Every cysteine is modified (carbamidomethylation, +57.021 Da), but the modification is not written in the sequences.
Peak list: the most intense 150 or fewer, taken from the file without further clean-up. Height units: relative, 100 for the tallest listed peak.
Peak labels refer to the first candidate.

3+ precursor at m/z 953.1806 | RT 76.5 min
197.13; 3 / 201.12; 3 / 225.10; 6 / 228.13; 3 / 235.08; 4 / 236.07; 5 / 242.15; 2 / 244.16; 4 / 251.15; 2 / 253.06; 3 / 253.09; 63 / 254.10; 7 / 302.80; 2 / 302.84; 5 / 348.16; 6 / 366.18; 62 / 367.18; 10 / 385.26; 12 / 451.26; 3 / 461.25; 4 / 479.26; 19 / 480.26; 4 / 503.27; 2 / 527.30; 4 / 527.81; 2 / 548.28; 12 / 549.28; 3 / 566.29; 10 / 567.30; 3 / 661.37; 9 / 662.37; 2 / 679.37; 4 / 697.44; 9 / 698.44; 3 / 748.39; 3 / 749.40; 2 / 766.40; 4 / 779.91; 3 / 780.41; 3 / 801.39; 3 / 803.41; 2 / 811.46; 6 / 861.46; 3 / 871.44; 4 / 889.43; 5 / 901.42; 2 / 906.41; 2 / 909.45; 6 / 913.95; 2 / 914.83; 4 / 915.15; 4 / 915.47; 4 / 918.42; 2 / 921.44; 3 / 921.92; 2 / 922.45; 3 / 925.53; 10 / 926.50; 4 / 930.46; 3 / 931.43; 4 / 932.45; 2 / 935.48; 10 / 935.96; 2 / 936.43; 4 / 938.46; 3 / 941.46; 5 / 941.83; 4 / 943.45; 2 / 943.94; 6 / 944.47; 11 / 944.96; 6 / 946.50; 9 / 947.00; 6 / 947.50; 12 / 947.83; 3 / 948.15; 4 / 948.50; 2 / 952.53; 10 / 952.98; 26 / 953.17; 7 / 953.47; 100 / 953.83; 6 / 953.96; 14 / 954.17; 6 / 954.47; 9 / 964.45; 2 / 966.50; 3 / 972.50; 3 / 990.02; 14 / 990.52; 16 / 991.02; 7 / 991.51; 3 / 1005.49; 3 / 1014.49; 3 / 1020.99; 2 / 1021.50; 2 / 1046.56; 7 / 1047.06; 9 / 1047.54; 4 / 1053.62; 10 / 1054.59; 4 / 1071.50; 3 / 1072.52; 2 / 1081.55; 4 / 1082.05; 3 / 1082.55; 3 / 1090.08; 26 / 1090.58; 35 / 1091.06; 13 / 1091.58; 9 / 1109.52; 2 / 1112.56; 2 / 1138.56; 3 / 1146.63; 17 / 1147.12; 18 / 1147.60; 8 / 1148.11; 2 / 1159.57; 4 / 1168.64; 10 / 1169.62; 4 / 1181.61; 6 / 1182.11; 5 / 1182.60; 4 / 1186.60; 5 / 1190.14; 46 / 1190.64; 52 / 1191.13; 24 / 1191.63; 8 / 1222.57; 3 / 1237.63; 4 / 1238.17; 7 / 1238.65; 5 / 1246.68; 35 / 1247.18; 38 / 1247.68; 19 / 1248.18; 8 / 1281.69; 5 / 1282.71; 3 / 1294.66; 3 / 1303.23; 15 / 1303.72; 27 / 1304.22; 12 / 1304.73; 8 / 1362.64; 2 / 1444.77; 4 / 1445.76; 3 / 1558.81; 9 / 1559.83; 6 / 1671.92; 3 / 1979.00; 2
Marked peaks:
  385.26 y(3)
  697.44 y(6)
  811.46 y(7)
  925.53 y(8)
  1053.62 y(9)
  527.30 y(9)++
  1168.64 y(10)
  1444.77 y(12)
  1558.81 y(13)
  779.91 y(13)++
  1671.92 y(14)
  946.50 y(16)++
  1979.00 y(17)
  990.02 y(17)++
  1046.56 y(18)++
  1090.08 y(19)++
  1146.63 y(20)++
  1190.14 y(21)++
  1246.68 y(22)++
  1303.23 y(23)++
  253.09 b(2)
  366.18 b(3)
  479.26 b(4)
  566.29 b(5)
  679.37 b(6)
  766.40 b(7)
  1186.60 b(11)
  1081.55 y(19)-NH3++
  1181.61 y(21)-NH3++
  1238.17 y(22)-NH3++
  235.08 b(2)-H2O
  348.16 b(3)-H2O
  461.25 b(4)-H2O
  548.28 b(5)-H2O
  661.37 b(6)-H2O
  748.39 b(7)-H2O
  503.27 b(10)-H2O++
  1281.69 b(12)-H2O
  1072.52 b(19)-NH3++
  225.10 a(2)
  451.26 a(4)
  947.50 parent-NH3+++
  201.12 LS internal
  228.13 IN internal
  251.15 HL internal
  254.10 b(2) isotope
  367.18 b(3) isotope
  567.30 b(5) isotope
  662.37 b(6)-H2O isotope
  698.44 y(6) isotope
  749.40 b(7)-H2O isotope
  947.00 y(16)++ isotope
  990.52 y(17)++ isotope
  991.02 y(17)++ 2nd isotope
  991.51 y(17)++ 3rd isotope
  1047.06 y(18)++ isotope
  1082.05 y(19)-NH3++ isotope
  1082.55 y(19)-NH3++ 2nd isotope
  1090.58 y(19)++ isotope
  1147.12 y(20)++ isotope
  1182.11 y(21)-NH3++ isotope
  1190.64 y(21)++ isotope
  1191.13 y(21)++ 2nd isotope
  1191.63 y(21)++ 3rd isotope
  1247.18 y(22)++ isotope
  1247.68 y(22)++ 2nd isotope
  1248.18 y(22)++ 3rd isotope
  1282.71 b(12)-H2O isotope
  1303.72 y(23)++ isotope
  1304.22 y(23)++ 2nd isotope
  1304.73 y(23)++ 3rd isotope
  1559.83 y(13) isotope
Assignment: DHLLSISLSGYINYLDKNNPSKPLR
Match probability: 99%
Modifications: none
Molecular formula: C128H205N35O39
Calculated mass: 2856.5134 Da
Intensity explained: 66%
Bonds covered: 17 of 24
Protein's organism: Mus musculus

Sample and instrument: Species of origin: Mus musculus. Sample details: strain: C57BL/6; material: jejunum enterocytes. Protease used: trypsin. Fragmentation method: HCD.